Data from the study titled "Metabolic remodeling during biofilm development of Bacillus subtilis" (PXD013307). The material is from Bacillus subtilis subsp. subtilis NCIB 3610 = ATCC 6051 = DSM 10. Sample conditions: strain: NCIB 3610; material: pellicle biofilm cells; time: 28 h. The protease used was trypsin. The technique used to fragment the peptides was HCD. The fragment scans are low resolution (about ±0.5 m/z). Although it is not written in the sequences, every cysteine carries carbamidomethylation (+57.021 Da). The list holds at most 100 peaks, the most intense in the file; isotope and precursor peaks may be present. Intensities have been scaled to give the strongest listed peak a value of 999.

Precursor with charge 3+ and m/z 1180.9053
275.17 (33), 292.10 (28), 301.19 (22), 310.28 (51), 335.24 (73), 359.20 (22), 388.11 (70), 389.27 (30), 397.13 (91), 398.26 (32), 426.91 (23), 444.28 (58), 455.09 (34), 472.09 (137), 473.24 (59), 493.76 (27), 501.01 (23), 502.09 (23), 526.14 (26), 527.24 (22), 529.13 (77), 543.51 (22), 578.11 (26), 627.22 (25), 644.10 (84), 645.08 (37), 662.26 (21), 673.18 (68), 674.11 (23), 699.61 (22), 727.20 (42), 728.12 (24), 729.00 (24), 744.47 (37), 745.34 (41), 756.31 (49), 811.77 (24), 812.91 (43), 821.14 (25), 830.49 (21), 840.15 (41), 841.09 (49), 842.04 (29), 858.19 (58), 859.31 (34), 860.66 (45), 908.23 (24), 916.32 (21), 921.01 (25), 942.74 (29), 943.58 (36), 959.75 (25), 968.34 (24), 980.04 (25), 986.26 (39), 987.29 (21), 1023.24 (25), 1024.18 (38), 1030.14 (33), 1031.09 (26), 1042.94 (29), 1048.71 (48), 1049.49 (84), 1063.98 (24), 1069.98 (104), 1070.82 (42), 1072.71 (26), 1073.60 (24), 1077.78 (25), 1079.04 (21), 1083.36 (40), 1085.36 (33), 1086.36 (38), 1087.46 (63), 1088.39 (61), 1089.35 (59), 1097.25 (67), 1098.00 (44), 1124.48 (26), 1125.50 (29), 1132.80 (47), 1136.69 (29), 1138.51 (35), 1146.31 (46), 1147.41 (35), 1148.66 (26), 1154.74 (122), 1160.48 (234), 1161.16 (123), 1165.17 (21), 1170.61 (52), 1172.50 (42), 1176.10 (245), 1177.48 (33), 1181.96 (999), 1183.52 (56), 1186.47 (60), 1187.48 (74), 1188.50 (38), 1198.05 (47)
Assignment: NGYHGDTIGAVSVGSIELFHHVYGPLM[Oxidation]FESYK
Confidence: confident, 99%
Next best: none in contention
Modified residues: oxidation on M27
Elemental formula: C162H234N40O48S
Precursor error: +3.4 ppm
Intensity explained: 23%
Backbone bonds with an ion: 10 of 31
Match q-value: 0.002
Protein match: L-Lysine--8-amino-7-oxononanoate transaminase (bioK, P53555)
Location: 144-175
Measured neutral mass: 3539.694 Da
Residues whose order the peaks leave open: N1-H4, T7-A10, V13-Y23, G24-M27, S30-K32
Fragment ions: 397.13 y3, 526.14 y4, 673.18 y5, 1087.46 y9, 472.09 b4, 529.13 b5, 644.10 b6, 986.26 b10, 493.76 b10^2, 1085.36 b11, 1172.50 b12, 292.10 y2-18, 916.32 y7-17, 1176.10 y20-18^2, 455.09 b4-17, 727.20 b7-18, 968.34 b10-18, 398.26 y3 iso1, 473.24 b4 iso1, 645.08 b6 iso1, 674.11 y5 iso1, 728.12 b7-18 iso1, 987.29 b10 iso1